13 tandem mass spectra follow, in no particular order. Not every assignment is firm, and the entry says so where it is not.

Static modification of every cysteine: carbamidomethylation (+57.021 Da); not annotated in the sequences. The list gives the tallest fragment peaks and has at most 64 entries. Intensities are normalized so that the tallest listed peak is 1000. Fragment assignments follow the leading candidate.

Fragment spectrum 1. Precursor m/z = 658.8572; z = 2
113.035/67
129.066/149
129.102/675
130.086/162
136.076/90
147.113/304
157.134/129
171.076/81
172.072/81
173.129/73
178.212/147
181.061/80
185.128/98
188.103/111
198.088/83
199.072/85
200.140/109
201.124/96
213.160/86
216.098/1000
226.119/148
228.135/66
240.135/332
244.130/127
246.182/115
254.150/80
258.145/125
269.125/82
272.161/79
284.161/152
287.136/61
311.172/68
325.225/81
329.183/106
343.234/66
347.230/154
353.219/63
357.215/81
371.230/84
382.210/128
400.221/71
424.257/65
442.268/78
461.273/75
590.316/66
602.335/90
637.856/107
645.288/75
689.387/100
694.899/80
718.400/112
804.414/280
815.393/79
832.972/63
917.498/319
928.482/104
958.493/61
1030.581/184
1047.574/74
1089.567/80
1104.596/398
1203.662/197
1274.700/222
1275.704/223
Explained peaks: y1 = 147.11, y2 = 246.18, y3 = 347.23, y4 = 461.27, y5 = 590.32, y6 = 689.39, y7 = 804.41, y8 = 917.50, y9 = 1030.58, y1-H2O = 129.10, y1-NH3 = 130.09, a2 = 258.15, a3 = 371.23
Match: [+42.0106]-DKLIDVENTVK at M+1 [0.99]
Theoretical neutral mass: 1314.7031 Da | Matched intensity: 29% | Order not fixed by the main ion series: D1-K2

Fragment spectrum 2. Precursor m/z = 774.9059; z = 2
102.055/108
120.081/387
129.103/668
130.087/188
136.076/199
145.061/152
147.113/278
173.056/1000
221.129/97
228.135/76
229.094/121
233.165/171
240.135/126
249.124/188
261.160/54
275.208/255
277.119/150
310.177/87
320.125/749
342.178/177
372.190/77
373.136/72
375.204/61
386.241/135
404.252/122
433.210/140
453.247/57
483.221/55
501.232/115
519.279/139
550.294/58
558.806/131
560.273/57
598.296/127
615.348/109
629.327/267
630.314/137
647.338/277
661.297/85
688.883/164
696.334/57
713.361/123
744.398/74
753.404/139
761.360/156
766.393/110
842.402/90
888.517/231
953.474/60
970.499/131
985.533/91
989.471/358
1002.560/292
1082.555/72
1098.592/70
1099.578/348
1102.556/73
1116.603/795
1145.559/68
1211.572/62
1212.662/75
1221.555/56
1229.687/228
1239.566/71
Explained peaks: y1 = 147.11, y2 = 275.21, y3 = 404.25, y4 = 519.28, y5 = 647.34, y7 = 888.52, y8 = 1002.56, y9 = 1116.60, y9 2+ = 558.81, y10 = 1229.69, y10 2+ = 615.35, y11 2+ = 688.88, y1-H2O = 129.10, y1-NH3 = 130.09, y3-H2O = 386.24, y5-H2O = 629.33, y5-NH3 = 630.31, y8-NH3 = 985.53, y9-H2O = 1098.59, y9-NH3 = 1099.58, y9-NH3 2+ = 550.29, y10-NH3 = 1212.66, internal-IN = 228.14, internal-NN = 229.09, internal-FI-CO = 233.17, internal-FI = 261.16, internal-INN = 342.18, internal-KQD = 372.19, internal-QDE = 373.14, internal-FIN = 375.20, internal-KQDE = 501.23, Imm-E = 102.06, Imm-F = 120.08
Match: [+42.0106]-EFINNLKQDEKK at M+1 [0.99]
Theoretical neutral mass: 1546.7991 Da | Matched intensity: 57% | Order not fixed by the main ion series: L6-K7

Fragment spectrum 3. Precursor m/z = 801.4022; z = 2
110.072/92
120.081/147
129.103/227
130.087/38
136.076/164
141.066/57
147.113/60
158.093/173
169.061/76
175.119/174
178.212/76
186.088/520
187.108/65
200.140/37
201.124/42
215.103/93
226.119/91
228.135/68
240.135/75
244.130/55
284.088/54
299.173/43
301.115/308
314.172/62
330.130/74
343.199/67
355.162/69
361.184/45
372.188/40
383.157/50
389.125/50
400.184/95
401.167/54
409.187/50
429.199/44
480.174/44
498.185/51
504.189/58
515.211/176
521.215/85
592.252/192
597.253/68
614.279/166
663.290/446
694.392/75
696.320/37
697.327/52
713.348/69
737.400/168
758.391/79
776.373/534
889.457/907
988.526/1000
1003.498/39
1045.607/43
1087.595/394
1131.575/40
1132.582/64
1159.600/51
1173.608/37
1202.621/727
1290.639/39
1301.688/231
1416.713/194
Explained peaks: y1 = 175.12, y3 = 361.18, y4 = 521.22, y5 = 592.25, y6 = 663.29, y7 = 776.37, y8 = 889.46, y9 = 988.53, y10 = 1087.60, y11 = 1202.62, y12 = 1301.69, y13 = 1416.71, b2 = 186.09, b3 = 301.12, b4 = 400.18, b5 = 515.21, b6 = 614.28, b7 = 713.35, y4-NH3 = 504.19, b2-NH3 = 169.06, b3-NH3 = 284.09, b4-NH3 = 383.16, b5-NH3 = 498.19, b6-NH3 = 597.25, b7-NH3 = 696.32, a2 = 158.09, a4 = 372.19, internal-DV-CO = 187.11, internal-DV = 215.10, internal-VDV = 314.17, internal-DVD = 330.13, internal-ADVD = 401.17, internal-DVDV = 429.20
Match: NADVDVVIIAACGER [0.99]
Theoretical neutral mass: 1600.7879 Da | Matched intensity: 76% | Order not fixed by the main ion series: N1-A2, G13-E14

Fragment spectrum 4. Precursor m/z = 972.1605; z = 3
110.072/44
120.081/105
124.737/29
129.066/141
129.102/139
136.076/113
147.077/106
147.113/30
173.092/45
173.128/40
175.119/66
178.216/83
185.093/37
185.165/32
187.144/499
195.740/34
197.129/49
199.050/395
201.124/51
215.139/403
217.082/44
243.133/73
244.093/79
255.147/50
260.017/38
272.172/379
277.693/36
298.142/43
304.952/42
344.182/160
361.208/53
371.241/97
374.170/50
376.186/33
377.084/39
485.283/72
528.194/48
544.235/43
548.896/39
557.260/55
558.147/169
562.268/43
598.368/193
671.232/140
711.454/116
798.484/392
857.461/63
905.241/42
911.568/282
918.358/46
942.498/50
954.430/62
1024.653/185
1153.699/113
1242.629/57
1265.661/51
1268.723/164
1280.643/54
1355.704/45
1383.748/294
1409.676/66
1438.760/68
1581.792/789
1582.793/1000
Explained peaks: nothing assigned
Match: no peptide assigned

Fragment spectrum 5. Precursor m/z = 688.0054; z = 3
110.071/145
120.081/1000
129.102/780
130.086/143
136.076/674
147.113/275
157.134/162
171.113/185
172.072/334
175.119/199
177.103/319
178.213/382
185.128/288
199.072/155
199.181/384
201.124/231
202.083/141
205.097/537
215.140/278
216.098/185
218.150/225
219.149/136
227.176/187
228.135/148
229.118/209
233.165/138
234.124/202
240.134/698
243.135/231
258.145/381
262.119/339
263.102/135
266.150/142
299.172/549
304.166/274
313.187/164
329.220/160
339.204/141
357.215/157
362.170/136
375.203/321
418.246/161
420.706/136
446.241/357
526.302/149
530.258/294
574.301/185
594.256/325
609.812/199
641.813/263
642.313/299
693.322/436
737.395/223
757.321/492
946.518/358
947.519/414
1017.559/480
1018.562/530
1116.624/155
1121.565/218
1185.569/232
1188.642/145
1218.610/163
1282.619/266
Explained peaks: nothing assigned
Match: no reliable match

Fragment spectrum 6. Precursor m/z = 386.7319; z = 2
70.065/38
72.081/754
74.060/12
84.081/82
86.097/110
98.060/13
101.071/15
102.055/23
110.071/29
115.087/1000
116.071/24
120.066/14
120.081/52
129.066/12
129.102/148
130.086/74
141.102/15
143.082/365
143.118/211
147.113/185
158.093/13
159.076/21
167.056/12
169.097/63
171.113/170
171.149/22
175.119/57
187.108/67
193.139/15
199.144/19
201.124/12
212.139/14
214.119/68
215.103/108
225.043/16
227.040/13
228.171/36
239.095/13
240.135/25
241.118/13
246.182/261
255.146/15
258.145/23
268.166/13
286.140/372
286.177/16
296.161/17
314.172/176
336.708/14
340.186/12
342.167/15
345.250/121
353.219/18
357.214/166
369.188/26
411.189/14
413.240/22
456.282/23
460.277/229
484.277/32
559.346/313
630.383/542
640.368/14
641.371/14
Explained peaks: y1 = 147.11, y2 = 246.18, y3 = 345.25, y4 = 460.28, y5 = 559.35, y6 = 630.38, y1-H2O = 129.10, y1-NH3 = 130.09, y2-H2O = 228.17, internal-AVD = 286.14, internal-VDV = 314.17, internal-VDVV = 413.24, Imm-V = 72.08, Imm-K-NH3 = 84.08
Match: [+42.0106]-VAVDVVK at M+1 [0.90]
Theoretical neutral mass: 770.4538 Da | Matched intensity: 52% | Order not fixed by the main ion series: none

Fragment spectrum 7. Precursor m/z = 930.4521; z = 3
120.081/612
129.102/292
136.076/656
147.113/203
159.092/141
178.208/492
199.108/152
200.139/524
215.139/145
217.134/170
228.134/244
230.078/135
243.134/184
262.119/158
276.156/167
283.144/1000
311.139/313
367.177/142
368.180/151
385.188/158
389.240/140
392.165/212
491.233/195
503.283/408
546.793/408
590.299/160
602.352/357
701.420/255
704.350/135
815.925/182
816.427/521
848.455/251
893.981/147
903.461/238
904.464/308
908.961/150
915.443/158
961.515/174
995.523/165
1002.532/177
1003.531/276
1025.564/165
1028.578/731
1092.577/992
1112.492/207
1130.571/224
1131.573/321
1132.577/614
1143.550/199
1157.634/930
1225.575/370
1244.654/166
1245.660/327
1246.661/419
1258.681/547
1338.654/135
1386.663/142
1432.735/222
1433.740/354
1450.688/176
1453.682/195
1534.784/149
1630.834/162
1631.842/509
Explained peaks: y1 = 147.11, y2 = 276.16, y3 = 389.24, y4 = 503.28, y5 = 602.35, y6 = 701.42, y7 = 848.46, y8 = 995.52, y9 = 1092.58, y9 2+ = 546.79, y12 = 1450.69, y19 2+ = 1131.57, b2 = 311.14, b9 = 1112.49, b10 = 1225.58, b11 = 1338.65, b12 = 1453.68, y1-H2O = 129.10, y9-CH4SO = 1028.58, y10-CH4SO = 1157.63, a2 = 283.14, internal-NL-CO = 200.14, internal-LE-CO = 215.14, internal-NL = 228.13, internal-DN = 230.08, internal-LE = 243.13, internal-PFM[+15.9949] = 392.17, internal-PFM[+15.9949]V = 491.23, internal-PFM[+15.9949]VV = 590.30, internal-PFM[+15.9949]VVN = 704.35, Imm-F = 120.08, Imm-Y = 136.08
Match: FYTDLDKDNLLDNEPFM[+15.9949]VVNLEK at M+1 [0.99]
Theoretical neutral mass: 2787.3313 Da | Matched intensity: 58% | Order not fixed by the main ion series: F1-Y2, T3-D4, L5-N9, N13-E14

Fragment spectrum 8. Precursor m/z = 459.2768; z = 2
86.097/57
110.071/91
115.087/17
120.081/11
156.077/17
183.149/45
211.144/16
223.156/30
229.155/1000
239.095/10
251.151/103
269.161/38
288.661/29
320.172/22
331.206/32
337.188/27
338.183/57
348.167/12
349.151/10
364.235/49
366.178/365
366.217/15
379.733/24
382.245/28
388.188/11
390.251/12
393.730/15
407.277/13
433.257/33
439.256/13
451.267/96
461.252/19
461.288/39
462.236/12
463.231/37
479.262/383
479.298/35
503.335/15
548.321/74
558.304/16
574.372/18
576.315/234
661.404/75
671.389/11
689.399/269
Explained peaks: nothing assigned
Match: unassigned

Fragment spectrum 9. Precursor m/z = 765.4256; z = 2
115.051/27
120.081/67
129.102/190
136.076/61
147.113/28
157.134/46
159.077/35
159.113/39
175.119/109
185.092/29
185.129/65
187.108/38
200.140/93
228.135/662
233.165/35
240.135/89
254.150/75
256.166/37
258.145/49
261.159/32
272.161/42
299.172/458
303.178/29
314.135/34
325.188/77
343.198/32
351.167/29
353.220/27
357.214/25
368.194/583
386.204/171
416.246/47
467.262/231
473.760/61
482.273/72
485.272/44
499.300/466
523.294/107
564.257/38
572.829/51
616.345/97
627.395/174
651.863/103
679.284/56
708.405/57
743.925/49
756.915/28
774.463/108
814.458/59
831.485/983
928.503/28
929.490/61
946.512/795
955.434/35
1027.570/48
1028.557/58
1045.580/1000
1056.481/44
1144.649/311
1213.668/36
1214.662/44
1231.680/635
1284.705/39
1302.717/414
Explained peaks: y1 = 175.12, y2 = 303.18, y4 = 499.30, y5 = 627.40, y6 = 774.46, y7 = 831.49, y7 2+ = 416.25, y8 = 946.51, y8 2+ = 473.76, y9 = 1045.58, y9 2+ = 523.29, y10 = 1144.65, y10 2+ = 572.83, y11 = 1231.68, y11 2+ = 616.35, y12 = 1302.72, y12 2+ = 651.86, y13 2+ = 708.41, y4-NH3 = 482.27, y7-NH3 = 814.46, y8-H2O = 928.50, y8-NH3 = 929.49, y9-H2O = 1027.57, y9-NH3 = 1028.56, y11-H2O = 1213.67, y11-NH3 = 1214.66, y12-H2O = 1284.71, internal-IA-CO = 157.13, internal-AS = 159.08, internal-SV-CO = 159.11, internal-IA = 185.13, internal-SV = 187.11, internal-VQ-CO = 200.14, internal-VQ = 228.14, internal-ASV-H2O = 240.14, internal-IAS-H2O = 254.15, internal-ASV = 258.15, internal-IAS = 272.16, internal-PVQ = 325.19, internal-ASVV = 357.21, Imm-F = 120.08
Match: [+42.0106]-AIASVVDGFKPVQR at M+1 [0.90]
Theoretical neutral mass: 1527.8409 Da | Matched intensity: 76% | Order not fixed by the main ion series: P11-V12

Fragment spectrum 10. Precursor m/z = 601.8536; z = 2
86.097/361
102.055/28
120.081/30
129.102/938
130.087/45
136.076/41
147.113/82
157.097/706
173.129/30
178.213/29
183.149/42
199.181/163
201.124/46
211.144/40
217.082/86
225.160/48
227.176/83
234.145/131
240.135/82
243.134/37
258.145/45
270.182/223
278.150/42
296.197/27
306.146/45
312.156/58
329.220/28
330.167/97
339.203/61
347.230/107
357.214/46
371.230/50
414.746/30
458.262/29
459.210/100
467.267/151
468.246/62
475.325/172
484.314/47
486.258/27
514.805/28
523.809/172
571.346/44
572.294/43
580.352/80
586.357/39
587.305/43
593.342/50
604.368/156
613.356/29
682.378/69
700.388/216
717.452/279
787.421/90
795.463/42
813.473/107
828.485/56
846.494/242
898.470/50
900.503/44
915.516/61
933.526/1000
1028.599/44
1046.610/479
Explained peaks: y1 = 147.11, y2 = 234.15, y3 = 347.23, y4 = 475.33, y5 = 604.37, y6 = 717.45, y7 = 846.49, y8 = 933.53, y8 2+ = 467.27, y9 = 1046.61, y9 2+ = 523.81, y1-H2O = 129.10, y1-NH3 = 130.09, y3-H2O = 329.22, y5-H2O = 586.36, y7-H2O = 828.49, y7-H2O 2+ = 414.75, y8-H2O = 915.52, y8-H2O 2+ = 458.26, y9-H2O = 1028.60, y9-H2O 2+ = 514.81, internal-LS-CO = 173.13, internal-LS = 201.12, internal-SE = 217.08, internal-EK-H2O = 240.14, internal-EL = 243.13, internal-EK = 258.15, internal-LSE-H2O = 312.16, internal-LSE = 330.17, internal-LEK = 371.23, internal-SELE = 459.21, internal-LEKL = 484.31, Imm-L/I = 86.10, Imm-E = 102.06
Match: [+42.0106]-ILSELEKLSK at M+1 [0.90]
Theoretical neutral mass: 1200.6966 Da | Matched intensity: 67% | Order not fixed by the main ion series: none

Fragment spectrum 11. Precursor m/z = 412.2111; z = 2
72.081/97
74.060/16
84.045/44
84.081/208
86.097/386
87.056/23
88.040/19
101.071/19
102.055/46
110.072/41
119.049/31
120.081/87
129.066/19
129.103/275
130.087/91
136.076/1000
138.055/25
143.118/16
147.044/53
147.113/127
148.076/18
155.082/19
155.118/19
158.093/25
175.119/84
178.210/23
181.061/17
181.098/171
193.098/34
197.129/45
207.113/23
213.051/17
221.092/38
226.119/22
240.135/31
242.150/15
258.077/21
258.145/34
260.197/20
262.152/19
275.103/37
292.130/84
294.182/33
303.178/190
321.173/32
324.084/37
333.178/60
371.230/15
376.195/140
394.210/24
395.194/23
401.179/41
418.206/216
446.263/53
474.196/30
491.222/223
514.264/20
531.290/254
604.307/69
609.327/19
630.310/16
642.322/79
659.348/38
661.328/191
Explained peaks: y1 = 175.12, y3 = 303.18, y4 = 418.21, y5 = 531.29, y6 = 659.35, b2 = 292.13, y1-NH3 = 158.09, y4-NH3 = 401.18, y5-NH3 = 514.26, y6-NH3 = 642.32, b2-NH3 = 275.10, internal-GA = 129.07, internal-QI = 242.15, Imm-Q-NH3 = 84.05, Imm-L/I = 86.10, Imm-Q = 101.07, Imm-Y = 136.08
Match: YQIN[+0.9840]GAR at M+1 [0.99]
Theoretical neutral mass: 821.4032 Da | Matched intensity: 49% | Order not fixed by the main ion series: G5-A6

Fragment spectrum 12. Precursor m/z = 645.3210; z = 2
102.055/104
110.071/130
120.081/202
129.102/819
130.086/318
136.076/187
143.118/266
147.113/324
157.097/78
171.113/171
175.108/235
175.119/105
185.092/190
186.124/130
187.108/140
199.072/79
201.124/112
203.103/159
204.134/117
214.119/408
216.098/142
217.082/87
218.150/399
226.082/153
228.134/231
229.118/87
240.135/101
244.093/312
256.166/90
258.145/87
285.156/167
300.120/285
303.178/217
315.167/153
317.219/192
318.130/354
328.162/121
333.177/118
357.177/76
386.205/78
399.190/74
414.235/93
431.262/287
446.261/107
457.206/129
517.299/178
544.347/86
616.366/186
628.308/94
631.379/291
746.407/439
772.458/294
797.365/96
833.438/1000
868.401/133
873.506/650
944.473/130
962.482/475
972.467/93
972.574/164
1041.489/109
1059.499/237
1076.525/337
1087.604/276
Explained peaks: y1 = 147.11, y2 = 218.15, y3 = 317.22, y4 = 431.26, y5 = 544.35, y6 = 631.38, y7 = 746.41, y8 = 833.44, y9 = 962.48, y10 = 1076.53, y1-H2O = 129.10, y1-NH3 = 130.09, y2-NH3 = 201.12, y4-NH3 = 414.24, y9-H2O = 944.47, y10-NH3 = 1059.50, internal-NVA = 285.16, internal-SLN = 315.17, internal-LNE = 357.18, Imm-E = 102.06
Match: [+42.0106]-GLNESDSLNVAK at M+1 [0.80]; alternatively [+42.0106]-GLN[+0.9840]ESDSLNVAK [0.10]

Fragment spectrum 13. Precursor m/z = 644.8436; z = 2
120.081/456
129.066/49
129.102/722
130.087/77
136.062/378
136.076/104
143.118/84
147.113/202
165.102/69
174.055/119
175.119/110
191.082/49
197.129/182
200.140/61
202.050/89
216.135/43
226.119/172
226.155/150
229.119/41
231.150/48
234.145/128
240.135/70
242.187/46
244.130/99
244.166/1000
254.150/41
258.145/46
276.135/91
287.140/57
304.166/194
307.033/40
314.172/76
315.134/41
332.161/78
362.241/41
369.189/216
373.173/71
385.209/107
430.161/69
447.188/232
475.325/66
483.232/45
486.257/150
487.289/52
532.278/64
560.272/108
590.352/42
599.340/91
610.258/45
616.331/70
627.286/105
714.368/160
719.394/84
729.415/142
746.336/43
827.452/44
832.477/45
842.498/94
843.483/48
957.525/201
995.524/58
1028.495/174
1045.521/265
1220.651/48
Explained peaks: nothing assigned
Match: no reliable match

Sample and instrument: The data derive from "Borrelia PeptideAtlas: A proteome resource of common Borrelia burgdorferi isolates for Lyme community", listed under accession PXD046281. Organism: Borreliella burgdorferi.